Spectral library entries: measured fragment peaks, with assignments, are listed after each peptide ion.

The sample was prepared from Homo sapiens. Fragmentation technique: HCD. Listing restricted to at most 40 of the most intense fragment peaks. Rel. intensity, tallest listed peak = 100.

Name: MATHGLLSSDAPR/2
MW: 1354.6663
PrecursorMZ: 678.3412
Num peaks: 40
110.071 49 immonium H
120.081 34
129.102 12
136.075 7
147.113 7
156.077 23
173.128 18
175.119 20 y1
195.087 10 internal HG
199.180 11
215.139 7
228.134 11
239.114 8 internal TH
255.146 8 y2-NH3
269.160 7
272.172 10 y2
343.208 51 y3
384.187 9
395.183 7
441.189 8 b4
498.212 9 b5
518.270 7 y10-NH3++
526.779 36 y10++
545.271 7 y5
577.299 27 y11++
616.293 21
632.296 43 y6
724.379 10 b7
745.381 47 y7
773.368 7
813.430 19
858.467 10 y8
859.468 11
915.489 100 y9
916.932 8
917.478 8
949.527 7
1052.541 25 y10
1055.441 6
1305.281 9
Reliability: confident

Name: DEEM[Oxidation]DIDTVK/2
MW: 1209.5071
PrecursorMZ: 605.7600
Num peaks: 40
110.071 9
129.102 14 y1-H2O
130.086 18 y1-NH3
147.112 29 y1
181.060 21
195.076 6
199.071 16
217.081 92 a2
245.076 71 b2
246.180 12 y2
259.073 9 internal EM[Oxidation]-H2O
277.084 7 internal EM[Oxidation]
347.228 29 y3
356.107 6 b3-H2O
374.108 23
379.196 10
387.203 6 y7-CH4SO++
419.200 11 y7++
442.719 8
444.243 7 y4-H2O
459.188 14
462.254 65 y4
487.184 6
503.141 9 b4-H2O
517.205 7
534.229 100
555.750 9
575.338 29 y5
577.273 6
587.748 15
636.181 6 b5
690.366 67 y6
773.401 25 y7-CH4SO
774.393 6
837.398 45 y7
884.433 12
902.443 33 y8-CH4SO
948.432 16 y8-H2O
966.442 50 y8
1105.475 12
Reliability: confident

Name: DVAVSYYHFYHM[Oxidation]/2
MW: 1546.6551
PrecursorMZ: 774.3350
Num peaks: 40
110.071 35 immonium H
129.102 16
130.086 6
136.075 13 immonium Y
143.118 17 internal VA-CO
147.112 8
166.053 10 y1
171.113 10 internal VA
187.108 100 a2
215.103 93 b2
239.114 8 y2-CH4SO
258.146 9 a3
286.139 99 b3
301.130 7 internal YH
303.112 19 y2
385.208 8 b4
448.198 11 internal YHF
466.171 6 y3
551.224 7 internal SYYH
582.234 8 y8++
599.772 8 y9-CH4SO++
613.244 15 y4
631.768 9 y9++
632.269 10 y9++ iso1
667.784 8
686.306 9 y5-CH4SO
698.293 10
750.299 14 y5
849.362 10 y6-CH4SO
861.356 11
913.360 12 y6
999.417 8
1024.497 8
1076.412 8
1099.453 21
1163.460 29 y8
1164.461 30 y8 iso1
1198.537 8 y9-CH4SO
1262.522 4 y9
1263.529 7
Reliability: confident

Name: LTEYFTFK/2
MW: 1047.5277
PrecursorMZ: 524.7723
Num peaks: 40
120.081 33 immonium F
129.103 17 y1-H2O
136.076 16 immonium Y
142.123 5
147.113 11 y1
157.134 9
187.145 42 a2
197.129 10 b2-H2O
215.140 36 b2
219.150 9
233.165 20
237.124 23
261.160 24
263.139 9 y4-NH3++
294.183 9 y2
326.172 10 b3-H2O
374.244 11
383.203 8
395.229 11 y3
457.245 8
515.767 14 precursor-H2O++
542.297 10 y4
546.272 5
562.261 22
598.645 10
598.977 5
606.284 11
629.815 10
653.329 13
675.343 23
705.359 26 y5
710.292 5
719.367 5
732.372 12
734.861 10
788.425 34
816.401 5 y6-H2O
834.405 100 y6
935.454 63 y7
945.437 11
Reliability: confident

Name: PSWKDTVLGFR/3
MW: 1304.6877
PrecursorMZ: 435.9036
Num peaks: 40
120.081 9 immonium F
129.103 20
132.081 5
157.097 15 a2
158.092 9 y1-NH3
159.092 16 immonium W
170.060 4
173.129 7
175.119 29 y1
177.102 7
183.150 4
185.092 12 b2
187.087 5
244.129 4 internal KD
246.124 10 internal SW-CO
274.119 7 internal SW
298.157 6
305.161 6 y2-NH3
315.181 5 internal WK
322.188 7 y2
344.172 10
353.161 7 b3-H2O
362.182 9 y3-NH3
379.209 76 y3
384.706 4
393.711 8
475.267 10 y4-NH3
492.294 100 y4
517.239 4 internal SWKD
591.362 13 y5
596.282 5 b5-H2O
602.332 5
614.294 4 b5
671.351 4
689.363 8
692.409 16 y6
697.329 4 b6-H2O
789.426 4 y7-H2O
807.437 22 y7
935.533 9 y8
Reliability: confident